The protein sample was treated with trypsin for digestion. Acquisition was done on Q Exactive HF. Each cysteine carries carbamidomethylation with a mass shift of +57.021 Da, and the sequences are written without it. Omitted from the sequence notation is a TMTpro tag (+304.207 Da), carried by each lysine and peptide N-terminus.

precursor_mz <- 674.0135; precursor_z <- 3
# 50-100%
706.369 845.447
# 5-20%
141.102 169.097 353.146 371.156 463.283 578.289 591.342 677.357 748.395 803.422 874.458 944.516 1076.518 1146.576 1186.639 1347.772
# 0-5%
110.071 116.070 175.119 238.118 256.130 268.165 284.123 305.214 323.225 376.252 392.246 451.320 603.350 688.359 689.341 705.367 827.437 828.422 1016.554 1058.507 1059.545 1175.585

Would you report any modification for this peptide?
No reportable modification.

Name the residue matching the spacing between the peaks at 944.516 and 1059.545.
The gap amounts to 115.029; the matching residue is aspartate (D) at residue mass 115.027.

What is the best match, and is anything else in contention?
SAQDPASDVPAVSQSTR (confidence 99%)

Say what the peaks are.
845.447: y8; 706.369: b4; 1076.518: b8; 591.342: b3; 803.422: b5; 169.097: internal-PA; 748.395: y7; 371.156: internal-DPAS; 677.357: y6; 578.289: y5; 141.102: internal-PA-CO; 874.458: b6; 1146.576: y11; 463.283: b2; 944.516: y9; 392.246: b1; 828.422: y8-NH3; 1059.545: y10; 175.119: y1; 689.341: b4-NH3; 256.130: internal-PAS; 238.118: internal-PAS-H2O; 1175.585: b9; 305.214: cleaved tag; 688.359: b4-H2O; 827.437: y8-H2O; 268.165: internal-VPA; 284.123: internal-DPA; 1058.507: b8-H2O

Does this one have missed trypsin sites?
None.

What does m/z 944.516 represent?
Ion: y9. m/z: 944.516. Corresponds to the last 9 residues (VPAVSQSTR), charge 1+.